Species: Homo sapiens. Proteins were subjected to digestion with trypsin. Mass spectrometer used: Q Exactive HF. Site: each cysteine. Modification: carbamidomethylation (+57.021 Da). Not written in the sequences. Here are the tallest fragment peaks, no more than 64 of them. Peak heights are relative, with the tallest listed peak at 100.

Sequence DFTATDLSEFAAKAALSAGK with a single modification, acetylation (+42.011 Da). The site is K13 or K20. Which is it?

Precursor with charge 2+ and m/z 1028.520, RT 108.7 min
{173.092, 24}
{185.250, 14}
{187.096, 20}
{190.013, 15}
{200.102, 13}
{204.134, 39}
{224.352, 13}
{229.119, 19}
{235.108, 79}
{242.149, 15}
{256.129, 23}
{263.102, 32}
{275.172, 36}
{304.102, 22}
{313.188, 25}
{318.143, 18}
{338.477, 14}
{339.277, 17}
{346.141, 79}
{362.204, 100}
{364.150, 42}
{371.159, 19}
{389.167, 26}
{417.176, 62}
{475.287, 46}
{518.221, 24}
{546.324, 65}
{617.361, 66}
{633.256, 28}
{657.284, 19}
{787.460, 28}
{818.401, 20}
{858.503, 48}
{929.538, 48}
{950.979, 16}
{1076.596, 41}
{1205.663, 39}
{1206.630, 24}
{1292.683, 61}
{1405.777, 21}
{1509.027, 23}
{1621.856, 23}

site: K13 | peptide: DFTATDLSEFAAK[Acetyl]AALSAGK. Checked against y4+ at 362.204, y6+ at 546.324 and y7+ at 617.361: K13 fits, no fit for K20.

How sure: 99%
Fragment annotation: 362.204 y4+, 346.141 b3-H2O+, 235.108 a2+, 617.361 y7+, 546.324 y6+, 417.176 b4-H2O+, 1292.683 y13+, 929.538 y10+, 858.503 y9+, 475.287 y5+, 364.150 b3+, 1205.663 y12+, 204.134 y2+, 275.172 y3+, 263.102 b2+, 787.460 y8+, 633.256 b6-H2O+, 389.167 internal TATD, 313.188 internal AAK[Acetyl], 173.092 internal TA, 518.221 b5-H2O+, 1621.856 y16+, 1405.777 y14+, 229.119 internal DL, 242.149 internal AK[Acetyl]